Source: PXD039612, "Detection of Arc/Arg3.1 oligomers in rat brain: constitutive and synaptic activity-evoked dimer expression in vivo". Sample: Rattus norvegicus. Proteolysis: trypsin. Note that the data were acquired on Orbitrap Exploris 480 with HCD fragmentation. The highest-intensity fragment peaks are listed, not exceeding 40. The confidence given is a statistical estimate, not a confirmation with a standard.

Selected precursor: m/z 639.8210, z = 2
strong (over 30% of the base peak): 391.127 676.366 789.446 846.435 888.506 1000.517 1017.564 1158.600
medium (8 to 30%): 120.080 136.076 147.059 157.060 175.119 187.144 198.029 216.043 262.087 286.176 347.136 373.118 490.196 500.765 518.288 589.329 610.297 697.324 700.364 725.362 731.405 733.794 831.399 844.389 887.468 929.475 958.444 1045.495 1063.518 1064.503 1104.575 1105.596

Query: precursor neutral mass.
1277.627 Da [(m/z − 1.00728) × 2].

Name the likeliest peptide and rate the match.
C[+71.0371]SEVLSATELR (high)

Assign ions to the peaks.
175.12 is y1+ +R, 518.29 is y4+ +TEL, 589.33 is y5+ +A, 676.37 is y6+ +S, 789.45 is y7+ +L, 888.51 is y8+ +V, 1017.56 is y9+ +E, 1104.58 is y10+ +S, 262.09 is b2+ +C[+71.0371]S, 391.13 is b3+ +E, 490.20 is b4+ +V, 1000.52 is y9-NH3+, 500.77 is y9-NH3++, 373.12 is b3-H2O+, 844.39 is b8-H2O+, 147.06 is a1+

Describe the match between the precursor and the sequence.
Against the calculated m/z of 639.8216, the error is -0.9 ppm.

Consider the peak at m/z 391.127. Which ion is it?
The ion b3+ gives the peak at m/z 391.127; it corresponds to the first 3 residues (CSE), charge 1+.

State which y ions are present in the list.
y1, y4, y5, y6, y7, y8, y9 and y10.